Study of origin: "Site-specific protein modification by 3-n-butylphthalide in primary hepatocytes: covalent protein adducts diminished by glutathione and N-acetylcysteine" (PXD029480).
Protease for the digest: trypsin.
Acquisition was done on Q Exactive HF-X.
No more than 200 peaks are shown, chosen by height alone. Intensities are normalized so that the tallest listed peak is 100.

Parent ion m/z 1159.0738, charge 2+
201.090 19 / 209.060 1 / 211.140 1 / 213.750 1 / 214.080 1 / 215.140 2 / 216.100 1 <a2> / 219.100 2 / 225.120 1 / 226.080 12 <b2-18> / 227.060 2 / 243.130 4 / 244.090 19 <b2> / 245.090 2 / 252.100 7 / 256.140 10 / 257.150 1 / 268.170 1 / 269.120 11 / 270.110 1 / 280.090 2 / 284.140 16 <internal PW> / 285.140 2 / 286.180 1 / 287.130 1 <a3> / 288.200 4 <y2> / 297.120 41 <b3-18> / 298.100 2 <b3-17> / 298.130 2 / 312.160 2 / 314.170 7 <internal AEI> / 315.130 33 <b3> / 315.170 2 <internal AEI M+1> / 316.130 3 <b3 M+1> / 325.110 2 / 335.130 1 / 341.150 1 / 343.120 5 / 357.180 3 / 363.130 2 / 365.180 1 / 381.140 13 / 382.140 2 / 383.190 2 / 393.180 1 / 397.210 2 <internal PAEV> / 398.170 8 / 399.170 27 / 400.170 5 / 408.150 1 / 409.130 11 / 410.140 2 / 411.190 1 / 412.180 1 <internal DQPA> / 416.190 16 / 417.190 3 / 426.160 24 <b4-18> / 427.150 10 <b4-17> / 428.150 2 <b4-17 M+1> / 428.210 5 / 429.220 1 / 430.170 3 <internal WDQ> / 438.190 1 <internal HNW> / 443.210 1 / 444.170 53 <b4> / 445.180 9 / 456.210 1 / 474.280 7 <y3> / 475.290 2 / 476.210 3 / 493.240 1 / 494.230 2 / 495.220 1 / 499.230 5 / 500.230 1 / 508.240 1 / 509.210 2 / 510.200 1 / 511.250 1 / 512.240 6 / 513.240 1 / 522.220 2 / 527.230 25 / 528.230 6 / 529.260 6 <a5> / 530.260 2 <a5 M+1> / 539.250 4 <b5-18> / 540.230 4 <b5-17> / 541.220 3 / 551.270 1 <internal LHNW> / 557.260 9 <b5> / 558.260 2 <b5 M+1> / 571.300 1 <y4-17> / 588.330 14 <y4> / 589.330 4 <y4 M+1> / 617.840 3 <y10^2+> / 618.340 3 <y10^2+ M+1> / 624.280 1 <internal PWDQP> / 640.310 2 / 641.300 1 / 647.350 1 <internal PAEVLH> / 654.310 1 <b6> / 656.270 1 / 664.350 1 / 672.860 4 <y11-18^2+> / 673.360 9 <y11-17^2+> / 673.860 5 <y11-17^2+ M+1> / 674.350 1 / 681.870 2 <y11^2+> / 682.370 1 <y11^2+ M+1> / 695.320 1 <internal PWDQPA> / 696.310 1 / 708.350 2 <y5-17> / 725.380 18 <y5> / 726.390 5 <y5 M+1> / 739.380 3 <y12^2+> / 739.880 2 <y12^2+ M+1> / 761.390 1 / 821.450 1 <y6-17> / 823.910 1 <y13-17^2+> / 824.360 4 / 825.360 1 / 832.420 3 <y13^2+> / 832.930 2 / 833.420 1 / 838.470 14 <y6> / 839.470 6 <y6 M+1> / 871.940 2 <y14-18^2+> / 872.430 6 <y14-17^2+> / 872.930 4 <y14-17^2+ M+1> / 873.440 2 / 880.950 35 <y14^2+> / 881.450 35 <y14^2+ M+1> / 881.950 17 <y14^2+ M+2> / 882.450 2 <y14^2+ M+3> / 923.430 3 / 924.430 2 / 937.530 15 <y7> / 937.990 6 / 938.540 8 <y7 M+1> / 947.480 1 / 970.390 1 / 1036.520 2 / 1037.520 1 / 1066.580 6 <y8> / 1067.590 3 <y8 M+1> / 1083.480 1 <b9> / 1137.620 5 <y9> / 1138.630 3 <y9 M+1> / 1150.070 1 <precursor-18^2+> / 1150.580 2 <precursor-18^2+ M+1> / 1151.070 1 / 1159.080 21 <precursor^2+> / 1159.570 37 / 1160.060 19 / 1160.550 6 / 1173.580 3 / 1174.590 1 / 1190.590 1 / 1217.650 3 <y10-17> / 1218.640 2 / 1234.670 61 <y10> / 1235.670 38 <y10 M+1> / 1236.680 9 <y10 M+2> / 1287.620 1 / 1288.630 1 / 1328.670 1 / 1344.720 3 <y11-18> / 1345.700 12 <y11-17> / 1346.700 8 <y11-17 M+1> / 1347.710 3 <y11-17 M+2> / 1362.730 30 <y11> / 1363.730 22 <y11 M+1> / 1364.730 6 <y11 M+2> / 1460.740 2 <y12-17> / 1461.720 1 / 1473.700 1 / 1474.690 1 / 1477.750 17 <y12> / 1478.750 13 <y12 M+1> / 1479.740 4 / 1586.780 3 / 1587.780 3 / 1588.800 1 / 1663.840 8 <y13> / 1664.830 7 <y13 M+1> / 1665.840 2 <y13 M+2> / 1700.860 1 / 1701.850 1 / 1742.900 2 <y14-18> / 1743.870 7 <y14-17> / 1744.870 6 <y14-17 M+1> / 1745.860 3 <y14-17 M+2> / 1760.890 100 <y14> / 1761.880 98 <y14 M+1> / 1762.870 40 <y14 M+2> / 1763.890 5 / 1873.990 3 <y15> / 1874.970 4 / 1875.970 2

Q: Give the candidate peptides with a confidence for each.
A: ENAEIPWDQPAEVLHNWIR
Chance of being right: 99%

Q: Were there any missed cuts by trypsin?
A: No site was missed.

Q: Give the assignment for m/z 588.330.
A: That's y4 at m/z 588.330, in other words the last 4 residues (NWIR), charge 1+.